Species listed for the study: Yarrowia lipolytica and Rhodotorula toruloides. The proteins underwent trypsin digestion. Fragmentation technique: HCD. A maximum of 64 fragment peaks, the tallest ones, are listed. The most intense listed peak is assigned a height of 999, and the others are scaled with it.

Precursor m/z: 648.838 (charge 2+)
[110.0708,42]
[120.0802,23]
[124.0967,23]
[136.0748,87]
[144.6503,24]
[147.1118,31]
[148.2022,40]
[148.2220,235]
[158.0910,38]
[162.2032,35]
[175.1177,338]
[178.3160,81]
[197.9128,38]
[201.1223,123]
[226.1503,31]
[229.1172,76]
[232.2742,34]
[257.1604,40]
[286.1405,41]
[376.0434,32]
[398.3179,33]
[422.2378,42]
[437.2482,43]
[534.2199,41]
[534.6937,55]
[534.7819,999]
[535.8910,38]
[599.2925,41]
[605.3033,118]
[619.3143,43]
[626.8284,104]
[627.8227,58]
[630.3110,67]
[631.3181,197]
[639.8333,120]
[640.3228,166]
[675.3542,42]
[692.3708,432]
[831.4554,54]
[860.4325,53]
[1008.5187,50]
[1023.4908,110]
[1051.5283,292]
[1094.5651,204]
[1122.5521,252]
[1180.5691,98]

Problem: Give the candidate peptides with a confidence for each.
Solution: VEGYRPGTYVR
Probability correct: 99%

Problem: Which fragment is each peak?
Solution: 136.0748 imm Y, 158.0910 y1-NH3, 175.1177 y1, 201.1223 a2, 229.1172 b2, 257.1604 y2-NH3, 286.1405 b3, 437.2482 y3, 534.7819 y9 2+, 599.2925 y10 2+, 605.3033 b5, 639.8333 precursor-H2O 2+, 640.3228 precursor-NH3 2+, 675.3542 y6-NH3, 692.3708 y6, 831.4554 y7-NH3, 860.4325 b8, 1023.4908 b9, 1051.5283 y9-NH3, 1094.5651 a10, 1122.5521 b10, 1180.5691 y10-NH3

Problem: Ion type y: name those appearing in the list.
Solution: y1, y3, y6, y9 and y10.

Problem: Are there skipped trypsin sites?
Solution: No missed sites.

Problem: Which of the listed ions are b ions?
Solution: b2, b3, b5, b8, b9 and b10.